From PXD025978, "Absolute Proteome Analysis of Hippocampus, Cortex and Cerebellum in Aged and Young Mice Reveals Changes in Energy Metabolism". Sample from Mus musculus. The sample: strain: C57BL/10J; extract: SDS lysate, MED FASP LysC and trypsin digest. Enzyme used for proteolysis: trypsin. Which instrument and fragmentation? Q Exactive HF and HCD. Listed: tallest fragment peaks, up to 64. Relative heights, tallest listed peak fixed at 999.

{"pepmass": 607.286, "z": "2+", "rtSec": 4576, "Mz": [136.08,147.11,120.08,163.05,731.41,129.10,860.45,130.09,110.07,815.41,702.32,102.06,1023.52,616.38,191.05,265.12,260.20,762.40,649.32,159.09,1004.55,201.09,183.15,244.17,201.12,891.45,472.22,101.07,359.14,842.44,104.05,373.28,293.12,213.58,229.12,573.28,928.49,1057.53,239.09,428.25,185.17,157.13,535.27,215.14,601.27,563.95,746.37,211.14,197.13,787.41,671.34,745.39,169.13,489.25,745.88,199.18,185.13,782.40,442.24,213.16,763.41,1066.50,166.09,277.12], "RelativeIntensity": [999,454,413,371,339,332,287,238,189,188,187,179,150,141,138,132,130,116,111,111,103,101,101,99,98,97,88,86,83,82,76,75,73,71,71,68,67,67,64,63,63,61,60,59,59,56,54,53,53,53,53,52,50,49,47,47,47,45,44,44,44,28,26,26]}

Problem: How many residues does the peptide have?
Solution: 10 residues.

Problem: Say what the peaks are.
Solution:
mz,ion
147.11,y1
260.20,y2
373.28,y3
616.38,y5
731.41,y6
860.45,y7
1023.52,y8
191.05,b2
129.10,y1-H2O
130.09,y1-NH3
842.44,y7-H2O
163.05,a2
265.12,internal YE-CO
293.12,internal YE
359.14,internal DGW
472.22,internal DGWL
102.06,imm E
136.08,imm Y
159.09,imm W

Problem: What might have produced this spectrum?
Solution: SCYEDGWLIK
Match confidence: confident

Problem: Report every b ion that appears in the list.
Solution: b2.

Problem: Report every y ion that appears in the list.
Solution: y1, y2, y3, y5, y6, y7 and y8.

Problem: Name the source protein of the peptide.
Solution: Glycine cleavage system H protein, mitochondrial (Gcsh, Q91WK5), residues 134 to 143.

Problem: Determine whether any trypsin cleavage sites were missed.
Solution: Zero missed sites.